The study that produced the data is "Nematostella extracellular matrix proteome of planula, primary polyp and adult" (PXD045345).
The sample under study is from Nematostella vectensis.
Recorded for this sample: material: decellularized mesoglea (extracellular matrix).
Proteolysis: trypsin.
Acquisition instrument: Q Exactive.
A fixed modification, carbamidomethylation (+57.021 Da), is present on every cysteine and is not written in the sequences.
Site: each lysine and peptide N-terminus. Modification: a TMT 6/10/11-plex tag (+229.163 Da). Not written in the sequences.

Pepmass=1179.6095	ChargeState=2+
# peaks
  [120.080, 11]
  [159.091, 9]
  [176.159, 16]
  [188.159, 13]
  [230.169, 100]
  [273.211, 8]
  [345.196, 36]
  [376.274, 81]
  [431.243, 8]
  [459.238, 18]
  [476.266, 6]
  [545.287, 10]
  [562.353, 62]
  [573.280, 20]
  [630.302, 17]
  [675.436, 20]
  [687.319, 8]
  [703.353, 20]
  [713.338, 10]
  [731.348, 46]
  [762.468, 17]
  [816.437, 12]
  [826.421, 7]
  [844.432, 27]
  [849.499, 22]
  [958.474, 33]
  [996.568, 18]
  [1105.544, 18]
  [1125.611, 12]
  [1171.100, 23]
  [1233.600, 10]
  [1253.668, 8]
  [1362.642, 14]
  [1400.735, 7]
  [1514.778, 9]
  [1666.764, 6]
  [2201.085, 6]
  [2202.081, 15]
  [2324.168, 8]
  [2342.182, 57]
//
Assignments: imm(F) (120.080), imm(W) (159.091), intact tag (230.169), b1 (345.196), y1 (376.274), a2 (431.243), b2 (459.238), a3 (545.287), y2 (562.353), b3 (573.280), b4 (630.302), y3 (675.436), a5 (703.353), b5-H2O (713.338), b5 (731.348), y4 (762.468), a6 (816.437), b6-H2O (826.421), b6 (844.432), y5 (849.499), b7 (958.474), y6 (996.568), b8 (1105.544), y7 (1125.611), precursor-NH3++ (1171.100), b9 (1233.600), y8 (1253.668), b10 (1362.642), y9 (1400.735), y10 (1514.778)
Peptide: DNNGTINFQEFSSLWK - confident
Mods: only the fixed ones
Elemental formula: C101[13C]8H162N24[15N]2O32
Calculated monoisotopic mass: 2357.2058 Da
Mass error: -0.6 ppm
Share of listed intensity explained: 83%
Protein's organism: Nematostella vectensis
Precursor neutral mass: 2357.204 Da
Residues the ladder does not order: none